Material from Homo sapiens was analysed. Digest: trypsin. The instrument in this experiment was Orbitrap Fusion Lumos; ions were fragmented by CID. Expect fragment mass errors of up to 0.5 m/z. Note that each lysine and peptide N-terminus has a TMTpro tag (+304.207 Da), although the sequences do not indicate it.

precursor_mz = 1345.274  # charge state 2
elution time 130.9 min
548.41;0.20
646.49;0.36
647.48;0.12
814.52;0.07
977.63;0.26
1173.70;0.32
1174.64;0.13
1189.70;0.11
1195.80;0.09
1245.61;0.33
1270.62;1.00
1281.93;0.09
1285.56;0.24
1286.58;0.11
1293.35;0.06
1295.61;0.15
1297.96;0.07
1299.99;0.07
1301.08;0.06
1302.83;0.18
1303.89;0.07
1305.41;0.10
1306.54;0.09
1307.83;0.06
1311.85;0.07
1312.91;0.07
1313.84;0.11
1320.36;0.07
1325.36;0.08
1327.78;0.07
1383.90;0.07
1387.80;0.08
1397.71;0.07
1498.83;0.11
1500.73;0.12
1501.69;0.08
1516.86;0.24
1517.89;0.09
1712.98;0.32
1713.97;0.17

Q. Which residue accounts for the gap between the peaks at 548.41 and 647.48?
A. Difference 99.07, in line with valine (V) (residue mass 99.07).

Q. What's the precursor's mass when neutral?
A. Subtract 1.00728 from the m/z and multiply the result by 2: 2688.533 Da.

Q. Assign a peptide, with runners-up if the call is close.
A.
- ILDPAYPDITLPLNSDVPK, probability 90%

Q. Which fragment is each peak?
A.
548.41: y2
646.49: b3
647.48: y3
814.52: b5
977.63: b6
1173.70: y8
1174.64: y8 M+1
1189.70: b8
1302.83: b9
1303.89: b9 M+1
1387.80: y10
1498.83: b11-H2O
1500.73: y11
1501.69: y11 M+1
1516.86: b11
1517.89: b11 M+1
1712.98: y13
1713.97: y13 M+1